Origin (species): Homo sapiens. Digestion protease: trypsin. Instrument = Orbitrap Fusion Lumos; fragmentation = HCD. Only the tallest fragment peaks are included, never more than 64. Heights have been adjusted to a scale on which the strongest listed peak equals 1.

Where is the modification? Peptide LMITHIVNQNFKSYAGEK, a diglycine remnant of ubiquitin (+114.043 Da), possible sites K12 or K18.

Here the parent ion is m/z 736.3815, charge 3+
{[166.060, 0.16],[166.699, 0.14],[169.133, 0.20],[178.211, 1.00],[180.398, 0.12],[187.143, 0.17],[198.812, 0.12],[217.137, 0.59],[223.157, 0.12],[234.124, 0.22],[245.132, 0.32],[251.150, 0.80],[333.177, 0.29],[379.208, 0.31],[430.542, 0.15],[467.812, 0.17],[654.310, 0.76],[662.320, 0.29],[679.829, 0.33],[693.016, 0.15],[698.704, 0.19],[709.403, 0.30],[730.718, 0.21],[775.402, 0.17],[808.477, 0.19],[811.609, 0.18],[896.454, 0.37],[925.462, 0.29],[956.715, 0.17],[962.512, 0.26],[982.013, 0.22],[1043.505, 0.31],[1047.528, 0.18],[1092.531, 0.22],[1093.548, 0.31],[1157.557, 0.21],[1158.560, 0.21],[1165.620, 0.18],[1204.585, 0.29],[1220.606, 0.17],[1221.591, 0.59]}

The answer is K12, corresponding to LMITHIVNQNFK(gg)SYAGEK. The modification must be on K12, not on K18, to fit y(3)+ at 333.177 and y(6)+ at 654.310.

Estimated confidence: high
Assigned peaks:
333.177,y(3)+
654.310,y(6)+
896.454,y(7)+
1043.505,y(8)+
1157.557,y(9)+
925.462,y(15)++
982.013,y(16)++
1047.528,y(17)++
245.132,b(2)+
709.403,b(6)+
808.477,b(7)+
217.137,a(2)+
730.718,precursor-NH3+++
1158.560,y(9)+ M+1